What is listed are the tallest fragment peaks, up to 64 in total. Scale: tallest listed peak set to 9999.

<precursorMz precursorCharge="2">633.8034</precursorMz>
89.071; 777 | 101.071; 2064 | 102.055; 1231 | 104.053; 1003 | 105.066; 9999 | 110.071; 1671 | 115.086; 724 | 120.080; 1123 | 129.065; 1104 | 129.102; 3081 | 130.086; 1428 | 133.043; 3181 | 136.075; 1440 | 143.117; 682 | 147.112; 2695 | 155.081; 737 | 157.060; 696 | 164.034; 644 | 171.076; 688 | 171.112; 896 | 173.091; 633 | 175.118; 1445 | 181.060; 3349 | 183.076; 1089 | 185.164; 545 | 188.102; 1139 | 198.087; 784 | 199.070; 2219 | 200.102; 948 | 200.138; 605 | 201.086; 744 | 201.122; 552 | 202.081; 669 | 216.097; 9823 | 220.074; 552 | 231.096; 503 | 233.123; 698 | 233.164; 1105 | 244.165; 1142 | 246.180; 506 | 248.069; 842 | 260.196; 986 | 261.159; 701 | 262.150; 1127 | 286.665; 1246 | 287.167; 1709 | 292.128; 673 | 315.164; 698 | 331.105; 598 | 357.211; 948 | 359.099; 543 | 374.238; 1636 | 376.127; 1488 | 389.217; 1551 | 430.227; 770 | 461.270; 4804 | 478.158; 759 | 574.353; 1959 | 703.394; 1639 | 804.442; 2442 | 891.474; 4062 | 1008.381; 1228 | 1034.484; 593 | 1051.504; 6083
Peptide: SQC[+57.0215]STEISNLK, 99%
Molecular formula: C50H87N15O21S; Error: +0.1 ppm; Bonds covered: 9 of 10; Protein match: Desmoplakin b (LOC115591463, A0A671W820); Location: 1039-1049; Protein's organism: Sparus aurata; Observed mass: 1265.592 Da; Order not shown by the fragments: S1-Q2
Marked peaks:
89.071; 777 <n/a> | 101.071; 2064 <imm Q> | 102.055; 1231 <imm E> | 104.053; 1003 <n/a> | 105.066; 9999 <n/a> | 110.071; 1671 <n/a> | 115.086; 724 <n/a> | 120.080; 1123 <n/a> | 129.065; 1104 <n/a> | 129.102; 3081 <y1-H2O> | 130.086; 1428 <y1-NH3> | 133.043; 3181 <imm C(cam)> | 136.075; 1440 <n/a> | 143.117; 682 <n/a> | 147.112; 2695 <y1> | 155.081; 737 <n/a> | 157.060; 696 <n/a> | 164.034; 644 <n/a> | 171.076; 688 <n/a> | 171.112; 896 <n/a> | 173.091; 633 <n/a> | 175.118; 1445 <n/a> | 181.060; 3349 <n/a> | 183.076; 1089 <n/a> | 185.164; 545 <n/a> | 188.102; 1139 <a2> | 198.087; 784 <b2-H2O> | 199.070; 2219 <b2-NH3> | 200.102; 948 <n/a> | 200.138; 605 <n/a> | 201.086; 744 <n/a> | 201.122; 552 <internal IS> | 202.081; 669 <internal SN> | 216.097; 9823 <b2> | 220.074; 552 <internal C[+57.0215]S-CO> | 231.096; 503 <internal TE> | 233.123; 698 <n/a> | 233.164; 1105 <n/a> | 244.165; 1142 <n/a> | 246.180; 506 <n/a> | 248.069; 842 <internal C[+57.0215]S> | 260.196; 986 <y2> | 261.159; 701 <n/a> | 262.150; 1127 <n/a> | 286.665; 1246 <n/a> | 287.167; 1709 <n/a> | 292.128; 673 <n/a> | 315.164; 698 <internal ISN> | 331.105; 598 <n/a> | 357.211; 948 <y3-NH3> | 359.099; 543 <b3-NH3> | 374.238; 1636 <y3> | 376.127; 1488 <b3> | 389.217; 1551 <n/a> | 430.227; 770 <n/a> | 461.270; 4804 <y4> | 478.158; 759 <internal C[+57.0215]STE> | 574.353; 1959 <y5> | 703.394; 1639 <y6> | 804.442; 2442 <y7> | 891.474; 4062 <y8> | 1008.381; 1228 <n/a> | 1034.484; 593 <y9-NH3> | 1051.504; 6083 <y9>

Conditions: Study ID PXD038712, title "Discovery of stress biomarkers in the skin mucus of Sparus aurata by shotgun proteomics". The sample material stems from Sparus aurata. Experimental condition: material: skin mucus; treatment: hypoxia. Cleavage enzyme: trypsin. Data acquired on Q Exactive.